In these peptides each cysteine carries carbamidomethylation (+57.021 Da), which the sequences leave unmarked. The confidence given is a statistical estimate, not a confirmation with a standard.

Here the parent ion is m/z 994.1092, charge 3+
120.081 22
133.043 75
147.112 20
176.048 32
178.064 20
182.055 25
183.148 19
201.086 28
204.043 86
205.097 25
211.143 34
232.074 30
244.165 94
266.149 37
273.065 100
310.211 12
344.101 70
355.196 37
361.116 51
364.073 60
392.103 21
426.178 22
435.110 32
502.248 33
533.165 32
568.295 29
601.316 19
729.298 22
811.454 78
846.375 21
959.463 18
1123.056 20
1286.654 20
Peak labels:
147.11  y1
244.17  y2
502.25  y4
601.32  y5
811.45  y7
1286.65  y11
1123.06  y20++
204.04  b1
364.07  b2
435.11  b3
355.20  y3-H2O
176.05  a1
183.15  int PL-CO
201.09  int AE
211.14  int PL
232.07  int CA
266.15  int PPA
310.21  int PLV
361.12  int CAE
426.18  int PPAC
568.30  int PLVEE
120.08  imm. F
133.04  imm. C(cam)
Proposed peptides:
1. [Carbamyl]-CCAEGDPPACYGTVLAEFQPLVEEPK, tentative
Measured neutral mass: 2979.306 Da

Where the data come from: Sample origin: Rattus norvegicus. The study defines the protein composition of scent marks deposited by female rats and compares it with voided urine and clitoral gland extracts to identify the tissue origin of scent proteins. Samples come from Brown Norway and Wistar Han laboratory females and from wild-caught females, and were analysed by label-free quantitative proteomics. Conditions of this sample: method: nanoLC-MS/MS, data-dependent acquisition, label-free. Enzyme used for proteolysis: trypsin.